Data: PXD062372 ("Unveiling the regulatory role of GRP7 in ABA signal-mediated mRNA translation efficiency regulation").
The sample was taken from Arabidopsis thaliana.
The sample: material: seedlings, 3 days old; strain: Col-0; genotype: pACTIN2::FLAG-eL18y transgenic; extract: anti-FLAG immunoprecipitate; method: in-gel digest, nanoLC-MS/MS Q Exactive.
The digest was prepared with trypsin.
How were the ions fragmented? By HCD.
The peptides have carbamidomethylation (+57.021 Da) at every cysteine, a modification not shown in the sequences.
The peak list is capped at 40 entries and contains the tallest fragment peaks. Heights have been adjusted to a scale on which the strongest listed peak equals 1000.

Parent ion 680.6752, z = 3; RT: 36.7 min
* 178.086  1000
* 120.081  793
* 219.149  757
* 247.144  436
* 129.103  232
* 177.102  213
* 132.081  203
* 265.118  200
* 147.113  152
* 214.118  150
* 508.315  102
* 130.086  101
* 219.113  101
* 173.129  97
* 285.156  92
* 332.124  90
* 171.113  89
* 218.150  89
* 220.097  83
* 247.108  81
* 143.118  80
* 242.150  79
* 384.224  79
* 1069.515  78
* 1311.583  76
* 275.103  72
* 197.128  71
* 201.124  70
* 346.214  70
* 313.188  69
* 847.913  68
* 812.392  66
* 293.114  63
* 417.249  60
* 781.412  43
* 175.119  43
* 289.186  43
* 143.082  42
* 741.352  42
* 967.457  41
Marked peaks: 147.113 = y1 +K, 218.150 = y2 +A, 289.186 = y3 +A, 1311.583 = y16, 741.352 = y18^2 +AV, 812.392 = y20^2 +AA, 847.913 = y21^2 +A, 247.144 = b2 +FV, 346.214 = b3 +V, 417.249 = b4 +A, 129.103 = y1-H2O, 130.086 = y1-NH3, 201.124 = y2-NH3, 219.149 = a2, 143.082 = int. AA, 143.118 = int. VA-CO, 171.113 = int. VA, 214.118 = int. AAA, 242.150 = int. VAA, 285.156 = int. AAAA, 313.188 = int. VAAA, 120.081 = imm F
Rank 1: FVVAAAAVSADAGGGSAQAGAAAK and a sodium ion in place of a proton (+21.982 Da), position not fixed by the fragments
Probability: 40%
Observed mass: 2039.004 Da